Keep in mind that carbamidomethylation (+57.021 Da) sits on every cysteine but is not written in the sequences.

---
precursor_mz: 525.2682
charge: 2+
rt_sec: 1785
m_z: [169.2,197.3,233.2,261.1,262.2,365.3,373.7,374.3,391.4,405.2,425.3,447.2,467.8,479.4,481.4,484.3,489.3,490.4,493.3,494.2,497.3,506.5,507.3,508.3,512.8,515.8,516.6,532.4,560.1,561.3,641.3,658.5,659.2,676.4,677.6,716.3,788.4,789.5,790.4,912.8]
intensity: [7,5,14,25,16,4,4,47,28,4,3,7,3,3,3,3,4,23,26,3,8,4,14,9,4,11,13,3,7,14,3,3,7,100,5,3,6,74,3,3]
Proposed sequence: M[Oxidation]LIDAVESR 0.99
Formula: C43H76N12O16S
Calculated monoisotopic mass: 1048.5223 Da
Cleavages seen: 6 of 8
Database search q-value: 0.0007
Observed mass: 1048.522 Da
Assigned peaks:
m/z 233.2: a2+
m/z 261.1: b2+
m/z 374.3: b3+
m/z 391.4: y3+
m/z 489.3: b4+
m/z 490.4: y4+
m/z 516.6: p-H2O++
m/z 532.4: a5+
m/z 561.3: y5+
m/z 641.3: b6-H2O+
m/z 658.5: y6-H2O+
m/z 676.4: y6+
m/z 677.6: y6+ 13C
m/z 788.4: b7+
m/z 789.5: y7+
m/z 790.4: y7+ 13C

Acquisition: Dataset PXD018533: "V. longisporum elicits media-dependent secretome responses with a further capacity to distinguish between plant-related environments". The sample derives from Verticillium longisporum. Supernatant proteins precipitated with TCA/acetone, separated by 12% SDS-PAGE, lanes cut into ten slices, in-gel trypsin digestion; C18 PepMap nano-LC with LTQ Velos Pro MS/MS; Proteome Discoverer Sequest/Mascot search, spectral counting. Sample details: strain: Vl43; material: culture supernatant (exoproteome); medium: simulated xylem medium; time: 4 days in test medium after 4 days pre-culture. Cleavage enzyme: trypsin. Which instrument and fragmentation? LTQ Orbitrap Velos and CID. Fragments were measured at unit resolution, so match them within 0.5 m/z.